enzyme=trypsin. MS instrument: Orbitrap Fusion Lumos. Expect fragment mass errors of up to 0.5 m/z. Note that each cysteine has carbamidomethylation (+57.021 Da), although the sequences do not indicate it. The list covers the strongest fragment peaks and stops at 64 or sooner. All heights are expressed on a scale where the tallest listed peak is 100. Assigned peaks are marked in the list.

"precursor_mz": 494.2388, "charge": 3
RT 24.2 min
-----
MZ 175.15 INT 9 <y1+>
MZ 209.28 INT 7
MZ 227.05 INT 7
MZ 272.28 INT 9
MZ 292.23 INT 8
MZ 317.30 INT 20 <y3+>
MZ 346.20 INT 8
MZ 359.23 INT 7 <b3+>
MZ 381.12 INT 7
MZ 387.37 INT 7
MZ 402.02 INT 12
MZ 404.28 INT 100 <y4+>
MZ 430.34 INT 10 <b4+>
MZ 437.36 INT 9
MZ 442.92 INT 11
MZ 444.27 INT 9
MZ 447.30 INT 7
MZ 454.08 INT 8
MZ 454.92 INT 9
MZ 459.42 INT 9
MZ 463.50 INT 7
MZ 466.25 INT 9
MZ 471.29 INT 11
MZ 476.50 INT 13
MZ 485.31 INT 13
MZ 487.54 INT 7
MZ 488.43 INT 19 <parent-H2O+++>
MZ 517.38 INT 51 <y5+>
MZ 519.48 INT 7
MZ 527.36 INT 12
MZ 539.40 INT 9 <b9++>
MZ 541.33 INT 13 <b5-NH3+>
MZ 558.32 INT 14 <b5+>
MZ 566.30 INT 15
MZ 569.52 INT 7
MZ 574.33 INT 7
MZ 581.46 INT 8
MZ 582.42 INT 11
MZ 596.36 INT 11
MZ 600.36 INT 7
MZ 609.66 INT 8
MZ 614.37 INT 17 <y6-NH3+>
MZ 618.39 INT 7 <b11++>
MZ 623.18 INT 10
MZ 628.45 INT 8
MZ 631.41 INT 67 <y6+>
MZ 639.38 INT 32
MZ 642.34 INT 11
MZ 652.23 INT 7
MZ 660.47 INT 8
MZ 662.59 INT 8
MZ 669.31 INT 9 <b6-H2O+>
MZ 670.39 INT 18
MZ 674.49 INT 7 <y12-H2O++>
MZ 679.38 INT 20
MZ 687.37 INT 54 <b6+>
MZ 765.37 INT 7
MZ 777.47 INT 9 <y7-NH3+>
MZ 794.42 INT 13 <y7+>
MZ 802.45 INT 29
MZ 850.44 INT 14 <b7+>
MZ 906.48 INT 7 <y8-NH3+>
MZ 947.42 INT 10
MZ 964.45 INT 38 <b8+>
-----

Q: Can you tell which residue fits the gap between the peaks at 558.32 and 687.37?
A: Between the peaks lies a gap of 129.05, matching glutamate (E), for which the residue mass is 129.04.

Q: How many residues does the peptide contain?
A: A total of 13 residues.

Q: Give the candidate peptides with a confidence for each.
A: DKDAQEYNISAAR (99%)

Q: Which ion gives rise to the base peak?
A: m/z 404.28 is assigned as y4+, that is, the last 4 residues (SAAR), charge 1+.

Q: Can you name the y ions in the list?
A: y1, y3, y4, y5, y6 and y7.

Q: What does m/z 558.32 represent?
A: The peak at m/z 558.32 is the ion b5+, which here means the first 5 residues (DKDAQ), charge 1+.

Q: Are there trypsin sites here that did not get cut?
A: 1 missed: after K2.